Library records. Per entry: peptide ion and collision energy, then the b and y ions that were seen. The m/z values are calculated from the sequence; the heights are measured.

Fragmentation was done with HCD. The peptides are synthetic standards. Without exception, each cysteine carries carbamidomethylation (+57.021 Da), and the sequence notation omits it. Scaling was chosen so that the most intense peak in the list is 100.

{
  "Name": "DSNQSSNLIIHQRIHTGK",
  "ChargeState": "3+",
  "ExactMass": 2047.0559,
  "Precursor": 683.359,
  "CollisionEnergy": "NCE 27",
  "ions": [[147.113, 4, "y1"], [203.066, 10, "b2"], [305.182, 4, "y3"], [317.109, 5, "b3"], [442.241, 2, "y4"], [445.168, 5, "b4"], [488.775, 7, "y8(2+)"], [532.200, 2, "b5"], [545.317, 7, "y9(2+)"], [601.859, 9, "y10(2+)"], [658.401, 6, "y11(2+)"], [715.423, 15, "y12(2+)"], [758.939, 42, "y13(2+)"], [802.455, 100, "y14(2+)"], [803.918, 2, "b14(2+)"], [839.485, 4, "y7"], [866.484, 29, "y15(2+)"], [923.506, 14, "y16(2+)"], [976.544, 8, "y8"], [1089.628, 5, "y9"]]
}

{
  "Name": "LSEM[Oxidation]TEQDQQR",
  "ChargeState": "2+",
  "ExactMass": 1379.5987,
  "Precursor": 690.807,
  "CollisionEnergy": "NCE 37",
  "ions": [[175.119, 35, "y1"], [201.123, 19, "b2"], [303.178, 25, "y2"], [330.166, 11, "b3"], [337.664, 1, "y5(2+)"], [431.236, 81, "y3"], [477.201, 6, "b4"], [526.227, 4, "y8(2+)"], [546.263, 58, "y4"], [674.322, 83, "y5"], [803.364, 70, "y6"], [904.412, 100, "y7"], [1051.447, 14, "y8"], [1180.490, 5, "y9"], [1267.522, 6, "y10"]]
}

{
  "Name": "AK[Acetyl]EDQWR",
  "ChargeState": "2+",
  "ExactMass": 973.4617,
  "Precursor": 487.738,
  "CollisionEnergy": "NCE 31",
  "ions": [[175.119, 11, "y1"], [242.150, 27, "b2"], [361.198, 8, "y2"], [371.193, 4, "b3"], [452.220, 15, "y6(2+)"], [486.219, 2, "b4"], [489.257, 23, "y3"], [604.284, 31, "y4"], [733.326, 100, "y5"], [903.432, 5, "y6"]]
}